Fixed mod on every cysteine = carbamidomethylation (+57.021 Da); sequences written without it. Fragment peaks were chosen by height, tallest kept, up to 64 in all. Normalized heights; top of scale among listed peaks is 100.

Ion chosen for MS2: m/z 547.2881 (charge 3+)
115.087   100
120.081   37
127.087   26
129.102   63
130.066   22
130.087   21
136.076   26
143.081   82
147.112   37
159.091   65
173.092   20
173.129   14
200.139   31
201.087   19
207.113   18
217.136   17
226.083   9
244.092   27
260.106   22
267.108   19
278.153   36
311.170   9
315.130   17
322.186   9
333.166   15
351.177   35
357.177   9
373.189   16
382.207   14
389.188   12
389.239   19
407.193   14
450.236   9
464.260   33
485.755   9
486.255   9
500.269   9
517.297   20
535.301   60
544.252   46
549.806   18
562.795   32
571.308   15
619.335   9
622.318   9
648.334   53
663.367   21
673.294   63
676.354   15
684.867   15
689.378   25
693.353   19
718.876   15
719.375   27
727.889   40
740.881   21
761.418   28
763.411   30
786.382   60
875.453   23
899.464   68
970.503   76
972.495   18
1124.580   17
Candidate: [Carbamyl]-AAENIKALIEHEMK (0.99)
Formula: C70H118N20O23S
Theoretical neutral mass: 1638.8399 Da
Intensity explained: 39%
Source protein: Acyl-protein thioesterase 2 (LYPLA2, O95372)
Species: Homo sapiens
Measured neutral mass: 1638.842 Da
Stretches of unproven order: N4-I5
Ion assignments: 129.102 y1-H2O; 130.087 y1-NH3; 147.112 y1; 278.153 y2; 315.130 b3; 357.177 int. ENI; 389.188 y3-H2O; 407.193 y3; 450.236 y7²⁺; 485.755 y8²⁺; 486.255 y8²⁺ M+1; 544.252 y4; 549.806 y9²⁺; 663.367 y11²⁺; 673.294 y5; 718.876 y12-H2O²⁺; 719.375 y12-NH3²⁺; 727.889 y12²⁺; 763.411 y13²⁺; 786.382 y6; 899.464 y7; 970.503 y8

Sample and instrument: This sample is of Homo sapiens origin. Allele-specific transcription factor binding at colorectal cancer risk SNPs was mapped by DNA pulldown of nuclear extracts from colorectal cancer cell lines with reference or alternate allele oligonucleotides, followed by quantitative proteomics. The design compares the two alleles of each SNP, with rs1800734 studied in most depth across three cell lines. Sample conditions: strain: LoVo. Digestion protease: trypsin. Fragment ions were generated by HCD.